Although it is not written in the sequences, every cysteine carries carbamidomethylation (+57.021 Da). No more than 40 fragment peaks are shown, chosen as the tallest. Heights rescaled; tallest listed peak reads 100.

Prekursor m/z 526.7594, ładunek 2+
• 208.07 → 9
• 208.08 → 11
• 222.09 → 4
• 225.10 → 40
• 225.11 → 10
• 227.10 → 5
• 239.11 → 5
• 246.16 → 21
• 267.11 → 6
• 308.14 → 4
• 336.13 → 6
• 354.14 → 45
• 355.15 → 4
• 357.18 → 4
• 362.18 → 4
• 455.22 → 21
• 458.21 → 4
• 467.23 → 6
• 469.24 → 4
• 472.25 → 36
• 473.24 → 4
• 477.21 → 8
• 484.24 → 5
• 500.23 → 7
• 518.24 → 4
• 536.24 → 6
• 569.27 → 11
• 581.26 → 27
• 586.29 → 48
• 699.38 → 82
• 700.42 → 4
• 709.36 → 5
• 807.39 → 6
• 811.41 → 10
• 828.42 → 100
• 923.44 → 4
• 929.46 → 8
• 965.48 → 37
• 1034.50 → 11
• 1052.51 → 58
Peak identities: y2 (246.16), y4 (472.25), y5 (586.29), y6 (699.38), y7 (828.42), y8 (965.48), b2 (225.10), b3 (354.14), b4 (467.23), b5 (581.26), y4-17 (455.22), y5-17 (569.27), y7-17 (811.41), b3-18 (336.13), b4-18^2 (225.11), parent-17^2 (518.24), parent (1052.51), PE internal (227.10), HE-28 internal (239.11), HE internal (267.11)
Ranked matches:
1) SHELNPEAR | 99%
PTMs: none
Precursor error: -0.4 ppm
Bond coverage: 6 of 8
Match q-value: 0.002
Precursor neutral mass: 1051.504 Da

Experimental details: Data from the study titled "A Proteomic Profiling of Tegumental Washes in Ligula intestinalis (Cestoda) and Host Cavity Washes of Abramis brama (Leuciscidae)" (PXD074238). Sample conditions: extract: PBS wash with protease inhibitors. Cleaved with trypsin. Acquired on timsTOF Pro.